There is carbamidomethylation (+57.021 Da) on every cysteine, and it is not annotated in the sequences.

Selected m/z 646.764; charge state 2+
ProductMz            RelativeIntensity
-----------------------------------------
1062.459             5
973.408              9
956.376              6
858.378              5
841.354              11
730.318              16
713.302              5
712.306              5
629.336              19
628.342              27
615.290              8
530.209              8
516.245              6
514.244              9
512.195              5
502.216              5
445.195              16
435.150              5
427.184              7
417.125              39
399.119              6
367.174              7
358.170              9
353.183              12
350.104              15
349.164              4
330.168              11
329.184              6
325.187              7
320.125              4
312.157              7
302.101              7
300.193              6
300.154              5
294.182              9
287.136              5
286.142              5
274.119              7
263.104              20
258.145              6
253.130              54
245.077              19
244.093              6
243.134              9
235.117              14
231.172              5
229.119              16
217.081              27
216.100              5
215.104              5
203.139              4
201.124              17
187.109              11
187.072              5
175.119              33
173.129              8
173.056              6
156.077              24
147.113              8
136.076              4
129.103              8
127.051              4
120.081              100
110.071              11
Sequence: GDFDQDTFNPH [99%]
Elemental formula: C56H73N15O21
Monoisotopic mass: 1291.5105 Da
Share of listed intensity explained: 37%
Backbone bonds with an ion: 9 of 10
Source protein: Paraoxonase (pon1, Q66JN5)
Observed mass: 1291.513 Da
Termini: one end was not made by the enzyme
Order not shown by the fragments: G1-D2
Fragment matches:
110.071 → imm. H
120.081 → imm. F
156.077 → y1
173.056 → b2
253.130 → y2
320.125 → b3
349.164 → y3-H2O
367.174 → y3
435.150 → b4
514.244 → y4
615.290 → y5
712.306 → y6-H2O
730.318 → y6
841.354 → y7-NH3
858.378 → y7
956.376 → y8-NH3
973.408 → y8

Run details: The analysed material came from Danio rerio. Experimental condition: material: gut; genotype: wild type. Digestion: trypsin. Instrument: Orbitrap Exploris 480 (fragmentation by HCD).